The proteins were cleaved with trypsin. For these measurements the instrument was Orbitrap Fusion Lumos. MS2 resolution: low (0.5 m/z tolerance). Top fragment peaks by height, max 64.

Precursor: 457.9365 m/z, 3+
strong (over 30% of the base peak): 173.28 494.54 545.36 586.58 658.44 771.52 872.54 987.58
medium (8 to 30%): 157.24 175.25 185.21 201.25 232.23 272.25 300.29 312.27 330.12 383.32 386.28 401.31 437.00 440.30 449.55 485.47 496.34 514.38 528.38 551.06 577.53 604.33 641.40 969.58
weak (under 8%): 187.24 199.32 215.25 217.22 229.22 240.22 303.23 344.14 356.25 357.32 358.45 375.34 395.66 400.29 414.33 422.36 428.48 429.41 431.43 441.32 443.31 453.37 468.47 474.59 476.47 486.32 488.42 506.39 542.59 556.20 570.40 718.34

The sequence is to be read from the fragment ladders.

From precursor m/z 457.9365 and charge 3+, the neutral mass comes to 1370.788 Da.

y ladder from the C-terminus, baseline water + proton = 19.018:
y1 175.25: +156.23 = R
y2 303.23: +127.98 = K/Q
y3 431.43: +128.20 = K/Q
y4 545.36: +113.93 = N
y5 658.44: +113.08 = L/I
y6 771.52: +113.08 = L/I
y7 872.54: +101.02 = T
y8 987.58: +115.04 = D
Taking the last y ion from MH+ leaves 384.21 = an unread stretch

Take a proton (1.007) as the start and read the b series from the N-terminus:
b2 201.25: +200.24 = possibly A + E, or L/I + S, or T + V
b3 272.25: +71.00 = A

Between the cleavages of b 272.25 and y 987.58, by the precursor mass: 112.97 = L/I

From these steps alone: {200.24}ALDTLLN(K/Q)(K/Q)R. L stands for leucine or isoleucine, which have the same mass.

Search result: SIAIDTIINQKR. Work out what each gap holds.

200.24 = SI (calculated 200.116)
The peptide's calculated mass is 1370.788 Da.

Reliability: high, 99%
Peak assignments:
y1-H2O	157.24
a2	173.28
y1	175.25
b2	201.25
b3	272.25
y2	303.23
y8+++ or y5++	330.12
a4	357.32
y6++	386.28
y3	431.43
y7++	437.00
y8-H2O++	485.47
y8++	494.54
y4-NH3	528.38
y4	545.36
y9++	551.06
y10-H2O++	577.53
y10++	586.58
y5-NH3	641.40
y5	658.44
y6	771.52
y7	872.54
y8-H2O	969.58
y8	987.58